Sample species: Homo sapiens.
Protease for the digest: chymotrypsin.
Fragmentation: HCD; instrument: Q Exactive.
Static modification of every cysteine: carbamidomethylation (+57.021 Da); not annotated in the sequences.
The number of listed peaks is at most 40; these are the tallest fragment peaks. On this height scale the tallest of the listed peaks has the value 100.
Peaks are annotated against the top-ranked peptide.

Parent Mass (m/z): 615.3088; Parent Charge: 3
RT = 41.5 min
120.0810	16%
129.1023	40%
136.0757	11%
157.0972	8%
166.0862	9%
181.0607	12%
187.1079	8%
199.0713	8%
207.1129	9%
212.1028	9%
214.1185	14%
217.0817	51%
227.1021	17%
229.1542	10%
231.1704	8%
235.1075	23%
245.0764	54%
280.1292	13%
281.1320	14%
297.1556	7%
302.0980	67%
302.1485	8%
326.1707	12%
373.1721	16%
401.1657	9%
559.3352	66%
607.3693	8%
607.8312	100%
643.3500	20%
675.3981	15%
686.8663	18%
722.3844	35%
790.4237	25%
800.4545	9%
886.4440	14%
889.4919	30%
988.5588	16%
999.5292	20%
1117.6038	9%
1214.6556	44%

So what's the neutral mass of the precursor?
1842.905 Da [(m/z − 1.00728) × 3].

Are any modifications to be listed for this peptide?
No, none to report.

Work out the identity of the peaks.
| m/z | ion |
|---|---|
| 675.40 | y5 |
| 790.42 | y6 +D |
| 889.49 | y7 +V |
| 988.56 | y8 +V |
| 1117.60 | y9 +E |
| 1214.66 | y10 +P |
| 607.83 | y10++ |
| 643.35 | y11++ +A |
| 686.87 | y12++ +S |
| 722.38 | y13++ +A |
| 245.08 | b2 +DE |
| 302.10 | b3 +G |
| 401.17 | b4 +V |
| 217.08 | a2 |
| 373.17 | a4 |
| 129.10 | GV-CO internal |
| 157.10 | GV internal |
| 227.10 | PE internal |
| 326.17 | PEV internal |

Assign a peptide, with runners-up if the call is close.
DEGVASAPEVVDMQKRL
P(correct): 0.90
Lower-ranked matches: nothing close

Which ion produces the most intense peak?
Peak m/z 607.8312 -> y10++: the last 10 residues (PEVVDMQKRL), charge 2+.

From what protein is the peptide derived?
Activating signal cointegrator 1 complex subunit 2 (ASCC2, Q9H1I8), residues 103 to 119.

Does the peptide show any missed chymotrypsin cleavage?
None.